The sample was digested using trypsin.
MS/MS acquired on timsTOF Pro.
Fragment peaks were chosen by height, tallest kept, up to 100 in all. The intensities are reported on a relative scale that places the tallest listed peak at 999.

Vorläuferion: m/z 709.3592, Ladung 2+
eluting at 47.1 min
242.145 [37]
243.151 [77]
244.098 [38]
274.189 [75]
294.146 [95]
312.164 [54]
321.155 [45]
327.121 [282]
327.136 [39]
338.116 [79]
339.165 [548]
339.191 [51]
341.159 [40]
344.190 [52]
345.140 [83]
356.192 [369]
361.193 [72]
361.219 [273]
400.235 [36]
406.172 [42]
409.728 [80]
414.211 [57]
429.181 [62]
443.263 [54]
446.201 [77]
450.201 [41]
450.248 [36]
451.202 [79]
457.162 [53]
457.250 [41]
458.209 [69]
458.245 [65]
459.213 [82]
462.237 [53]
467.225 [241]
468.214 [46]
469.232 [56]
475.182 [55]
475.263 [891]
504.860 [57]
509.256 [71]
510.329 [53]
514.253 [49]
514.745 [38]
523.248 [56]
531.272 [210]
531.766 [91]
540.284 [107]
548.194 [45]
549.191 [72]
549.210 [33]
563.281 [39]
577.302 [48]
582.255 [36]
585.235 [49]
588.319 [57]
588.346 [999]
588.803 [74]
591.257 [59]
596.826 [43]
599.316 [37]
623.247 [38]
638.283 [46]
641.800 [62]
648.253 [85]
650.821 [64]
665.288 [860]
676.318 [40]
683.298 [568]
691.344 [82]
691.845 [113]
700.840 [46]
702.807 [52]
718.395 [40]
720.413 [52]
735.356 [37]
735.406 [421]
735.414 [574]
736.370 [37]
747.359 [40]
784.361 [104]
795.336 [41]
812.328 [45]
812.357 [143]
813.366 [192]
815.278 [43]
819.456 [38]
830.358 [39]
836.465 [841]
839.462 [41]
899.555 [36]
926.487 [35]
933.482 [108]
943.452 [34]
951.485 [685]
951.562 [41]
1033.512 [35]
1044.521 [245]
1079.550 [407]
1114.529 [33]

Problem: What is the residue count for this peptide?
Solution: It contains 12 residues.

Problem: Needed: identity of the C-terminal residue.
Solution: It is arginine (R).

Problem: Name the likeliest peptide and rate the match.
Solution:
1) [Gln->pyro-Glu]-QNLQDTFLNSVR (prob. 99%)

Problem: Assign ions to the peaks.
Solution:
y2 274.189
b3-H2O 321.155
b3 339.165
y3-NH3 344.190
internal-QDT 345.140
internal-NLQ 356.192
y3 361.219
y7-H2O++ 409.728
b4-NH3 450.201
y4-H2O 457.250
internal-FLNS 462.237
b4 467.225
y4 475.263
y9-H2O++ 531.272
y9-NH3++ 531.766
y9++ 540.284
b5 582.255
y5 588.346
y10++ 596.826
b6-H2O 665.288
b6 683.298
p-NH3++ 700.840
y6-NH3 718.395
y6 735.414
b7-H2O 812.357
b7 830.358
y7 836.465
y8-H2O 933.482
b8 943.452
y8 951.485
y9 1079.550

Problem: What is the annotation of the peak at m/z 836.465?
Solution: m/z 836.465 represents y7, namely the last 7 residues (TFLNSVR), charge 1+.

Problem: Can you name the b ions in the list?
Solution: b3, b4, b5, b6, b7 and b8.